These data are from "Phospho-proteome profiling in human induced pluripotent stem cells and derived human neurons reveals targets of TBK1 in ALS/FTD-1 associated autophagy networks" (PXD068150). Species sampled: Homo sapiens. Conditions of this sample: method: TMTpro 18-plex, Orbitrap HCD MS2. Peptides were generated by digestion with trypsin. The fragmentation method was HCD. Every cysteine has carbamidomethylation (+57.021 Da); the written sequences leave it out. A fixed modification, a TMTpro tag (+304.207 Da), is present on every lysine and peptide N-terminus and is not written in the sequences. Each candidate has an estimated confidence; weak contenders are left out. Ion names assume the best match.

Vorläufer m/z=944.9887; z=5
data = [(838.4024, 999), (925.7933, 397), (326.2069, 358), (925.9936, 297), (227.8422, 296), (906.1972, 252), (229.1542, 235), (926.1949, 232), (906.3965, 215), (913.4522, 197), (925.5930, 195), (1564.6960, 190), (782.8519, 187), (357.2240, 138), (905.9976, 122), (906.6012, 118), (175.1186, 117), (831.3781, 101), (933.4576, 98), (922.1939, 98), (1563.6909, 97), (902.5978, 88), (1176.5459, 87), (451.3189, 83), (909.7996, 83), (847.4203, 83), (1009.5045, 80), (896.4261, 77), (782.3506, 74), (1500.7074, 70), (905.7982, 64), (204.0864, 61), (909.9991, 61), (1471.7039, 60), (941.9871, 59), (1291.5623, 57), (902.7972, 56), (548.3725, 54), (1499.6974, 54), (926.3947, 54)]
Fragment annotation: 175.12 -> y1, 933.46 -> y8, 1176.55 -> y10, 1291.56 -> y11, 357.22 -> y3-18, 1009.50 -> y15-98^2
Call: GPS[Phospho]QEEEDNHSDEEDRAS[Phospho]EPKS[Phospho]QDQDSEVNELSR
Confidence: 15%
Alternatives: GPS[Phospho]QEEEDNHS[Phospho]DEEDRASEPKS[Phospho]QDQDSEVNELSR, probability 15%; GPS[Phospho]QEEEDNHS[Phospho]DEEDRAS[Phospho]EPKSQDQDSEVNELSR, probability 5%
Too few site-determining ions to place the modification firmly.
Neutral mass: 4719.907 Da